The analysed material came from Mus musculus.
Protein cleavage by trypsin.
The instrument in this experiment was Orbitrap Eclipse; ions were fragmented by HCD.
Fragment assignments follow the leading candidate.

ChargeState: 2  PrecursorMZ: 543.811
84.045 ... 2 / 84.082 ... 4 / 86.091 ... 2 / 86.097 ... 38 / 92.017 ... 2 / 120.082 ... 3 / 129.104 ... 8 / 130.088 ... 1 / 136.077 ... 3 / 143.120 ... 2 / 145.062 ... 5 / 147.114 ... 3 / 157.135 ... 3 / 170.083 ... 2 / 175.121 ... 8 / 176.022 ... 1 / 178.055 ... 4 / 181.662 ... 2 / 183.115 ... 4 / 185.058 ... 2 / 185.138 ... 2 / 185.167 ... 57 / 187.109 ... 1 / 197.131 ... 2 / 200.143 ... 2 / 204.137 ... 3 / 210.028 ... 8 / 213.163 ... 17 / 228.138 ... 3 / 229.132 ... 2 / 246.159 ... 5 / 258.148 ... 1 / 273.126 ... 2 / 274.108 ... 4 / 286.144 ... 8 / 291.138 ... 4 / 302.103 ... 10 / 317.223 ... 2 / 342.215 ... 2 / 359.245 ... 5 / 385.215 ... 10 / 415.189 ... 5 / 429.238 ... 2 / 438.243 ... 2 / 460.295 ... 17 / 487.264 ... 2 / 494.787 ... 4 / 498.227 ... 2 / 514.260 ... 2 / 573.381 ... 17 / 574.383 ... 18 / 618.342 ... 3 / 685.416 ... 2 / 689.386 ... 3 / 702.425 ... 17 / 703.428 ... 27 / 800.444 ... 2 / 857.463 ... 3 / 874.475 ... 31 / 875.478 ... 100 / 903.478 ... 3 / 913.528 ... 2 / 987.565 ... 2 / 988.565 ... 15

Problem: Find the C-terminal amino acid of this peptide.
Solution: Arginine (R)

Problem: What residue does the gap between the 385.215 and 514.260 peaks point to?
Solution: Gap: 129.045 | Match: glutamate (E) | Residue mass: 129.043

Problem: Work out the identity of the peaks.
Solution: 84.045 -> imm(E-H2O), 86.097 -> imm(L/I), 175.121 -> y1, 185.167 -> a2, 213.163 -> b2, 229.132 -> y2-NH3, 246.159 -> y2, 258.148 -> internal-LD[+57.0215]-CO, 274.108 -> internal-D[+57.0215]E-CO, 286.144 -> internal-LD[+57.0215], 302.103 -> internal-D[+57.0215]E, 342.215 -> y3-NH3, 359.245 -> y3, 385.215 -> b3, 415.189 -> internal-LD[+57.0215]E, 460.295 -> y4, 514.260 -> b4, 573.381 -> y5, 702.425 -> y6, 874.475 -> y7, 987.565 -> y8

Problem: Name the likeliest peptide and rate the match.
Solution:
1) VLD[+57.0215]ELTLAR 90%

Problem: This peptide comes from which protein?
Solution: Keratin, type I cytoskeletal 14 (Krt14, Q61781), residues 230 to 238; it is shared, with other genes numbering 7.

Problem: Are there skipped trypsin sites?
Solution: None.

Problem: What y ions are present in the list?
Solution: y1, y2, y3, y4, y5, y6, y7 and y8.

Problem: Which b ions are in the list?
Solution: b2, b3 and b4.